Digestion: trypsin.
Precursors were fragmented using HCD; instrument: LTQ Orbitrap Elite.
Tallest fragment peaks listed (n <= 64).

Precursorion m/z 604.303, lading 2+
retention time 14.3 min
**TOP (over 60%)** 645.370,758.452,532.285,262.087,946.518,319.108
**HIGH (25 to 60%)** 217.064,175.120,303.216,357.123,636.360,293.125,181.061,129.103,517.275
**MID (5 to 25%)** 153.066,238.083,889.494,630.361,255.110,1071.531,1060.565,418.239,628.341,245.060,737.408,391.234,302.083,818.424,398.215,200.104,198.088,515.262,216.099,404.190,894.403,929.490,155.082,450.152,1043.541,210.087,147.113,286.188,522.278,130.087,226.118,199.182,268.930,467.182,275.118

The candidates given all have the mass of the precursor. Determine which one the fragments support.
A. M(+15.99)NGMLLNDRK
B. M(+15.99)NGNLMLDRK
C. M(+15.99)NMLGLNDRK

Chosen: A (M(+15.99)NGMLLNDRK).

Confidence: 99%
Assignments:
129.103  y1-H2O
130.087  y1-NH3
147.113  y1
198.088  b2-CH4SO
245.060  b2-NH3
255.110  b3-CH4SO
262.087  b2
286.188  y2-NH3
302.083  b3-NH3
303.216  y2
319.108  b3
418.239  y3
450.152  b4
515.262  y4-NH3
532.285  y4
628.341  y5-NH3
645.370  y5
758.452  y6
889.494  y7
929.490  y8-NH3
946.518  y8
1043.541  y9-NH3
1060.565  y9